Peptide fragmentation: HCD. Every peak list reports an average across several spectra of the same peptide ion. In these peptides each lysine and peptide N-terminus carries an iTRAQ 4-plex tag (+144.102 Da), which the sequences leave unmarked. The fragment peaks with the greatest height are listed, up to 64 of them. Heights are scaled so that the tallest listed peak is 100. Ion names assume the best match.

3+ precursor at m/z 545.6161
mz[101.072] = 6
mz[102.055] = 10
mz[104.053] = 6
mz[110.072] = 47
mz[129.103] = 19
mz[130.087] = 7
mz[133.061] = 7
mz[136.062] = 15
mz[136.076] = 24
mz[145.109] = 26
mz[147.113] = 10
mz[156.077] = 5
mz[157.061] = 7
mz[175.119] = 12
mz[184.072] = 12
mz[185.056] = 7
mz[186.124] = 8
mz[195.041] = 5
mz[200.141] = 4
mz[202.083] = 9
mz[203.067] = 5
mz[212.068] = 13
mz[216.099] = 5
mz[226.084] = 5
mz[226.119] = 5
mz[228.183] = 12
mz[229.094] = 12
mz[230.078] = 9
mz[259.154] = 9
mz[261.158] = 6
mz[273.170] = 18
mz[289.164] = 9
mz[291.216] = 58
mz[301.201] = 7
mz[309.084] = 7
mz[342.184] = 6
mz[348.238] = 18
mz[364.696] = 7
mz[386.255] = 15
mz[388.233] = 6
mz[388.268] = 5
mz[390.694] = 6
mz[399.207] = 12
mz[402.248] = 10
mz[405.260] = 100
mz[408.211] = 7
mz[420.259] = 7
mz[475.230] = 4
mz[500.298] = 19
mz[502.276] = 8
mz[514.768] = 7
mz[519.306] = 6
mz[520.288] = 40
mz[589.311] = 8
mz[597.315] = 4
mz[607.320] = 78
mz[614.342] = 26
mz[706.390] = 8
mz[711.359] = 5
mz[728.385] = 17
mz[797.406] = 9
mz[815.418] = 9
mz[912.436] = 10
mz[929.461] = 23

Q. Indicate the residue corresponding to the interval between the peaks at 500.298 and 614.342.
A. The gap is 114.044, which matches asparagine (N), residue mass 114.043.

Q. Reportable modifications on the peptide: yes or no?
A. Negative.

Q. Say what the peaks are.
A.
- y1 +K, 291.216
- y2 +G, 348.238
- y3 +G, 405.260
- y4 +D, 520.288
- y5 +S, 607.320
- y6 +V, 706.390
- b1 +Q, 273.170
- b2 +L, 386.255
- b3 +N, 500.298
- b4 +N, 614.342
- b5 +N, 728.385
- b6 +S, 815.418
- b7 +N, 929.461
- y3-NH3, 388.233
- y4-H2O, 502.276
- y5-H2O, 589.311
- b4-NH3, 597.315
- b5-NH3, 711.359
- b6-H2O, 797.406
- b7-NH3, 912.436
- internal NS-H2O, 184.072
- internal SD-H2O, 185.056
- internal NS, 202.083
- internal SD, 203.067
- internal NN, 229.094
- internal DGG, 230.078
- internal LNN, 342.184
- imm(Q), 101.072
- cleaved tag, 145.109

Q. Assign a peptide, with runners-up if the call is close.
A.
1) QLNNNSNVSDGGK, confident, 99%

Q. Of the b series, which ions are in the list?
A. b1, b2, b3, b4, b5, b6 and b7.

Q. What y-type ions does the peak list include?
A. y1, y2, y3, y4, y5 and y6.